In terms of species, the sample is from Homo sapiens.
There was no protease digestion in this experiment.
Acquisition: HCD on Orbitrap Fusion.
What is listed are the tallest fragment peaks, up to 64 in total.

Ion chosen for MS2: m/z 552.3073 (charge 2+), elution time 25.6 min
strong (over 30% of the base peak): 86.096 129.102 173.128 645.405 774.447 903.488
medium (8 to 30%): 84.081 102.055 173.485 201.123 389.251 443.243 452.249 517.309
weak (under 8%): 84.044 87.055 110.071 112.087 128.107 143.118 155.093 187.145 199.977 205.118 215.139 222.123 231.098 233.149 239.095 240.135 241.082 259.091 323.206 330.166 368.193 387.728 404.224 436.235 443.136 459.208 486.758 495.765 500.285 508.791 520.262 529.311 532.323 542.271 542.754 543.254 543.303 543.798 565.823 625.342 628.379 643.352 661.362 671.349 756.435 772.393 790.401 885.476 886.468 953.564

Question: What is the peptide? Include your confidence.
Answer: SLEEKQRTL
Certainty: very high, 99%

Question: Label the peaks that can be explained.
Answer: 84.04: immonium E-H2O, 84.08: immonium K-NH3, 86.10: immonium L/I, 102.06: immonium E, 112.09: immonium R-NH3, 173.13: a2, 201.12: b2, 215.14: y2-H2O, 231.10: internal EE-CO, 233.15: y2, 241.08: internal EE-H2O, 259.09: internal EE, 323.21: y5^2, 330.17: b3, 387.73: y6^2, 389.25: y3, 436.24: b7^2, 443.24: y7-H2O^2, 452.25: y7^2, 459.21: b4, 486.76: b8^2, 500.29: y4-NH3, 508.79: y8^2, 517.31: y4, 543.30: precursor-H2O^2, 543.80: precursor-NH3^2, 628.38: y5-NH3, 645.41: y5, 756.44: y6-H2O, 774.45: y6, 885.48: y7-H2O, 886.47: y7-NH3, 903.49: y7

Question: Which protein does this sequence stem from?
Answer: ESF1 homolog (ESF1, Q9H501), residues 180 to 188.

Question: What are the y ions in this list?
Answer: y2, y3, y4, y5, y6, y7 and y8.

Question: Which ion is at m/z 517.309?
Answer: At m/z 517.309: y4, corresponding to the last 4 residues (QRTL), charge 1+.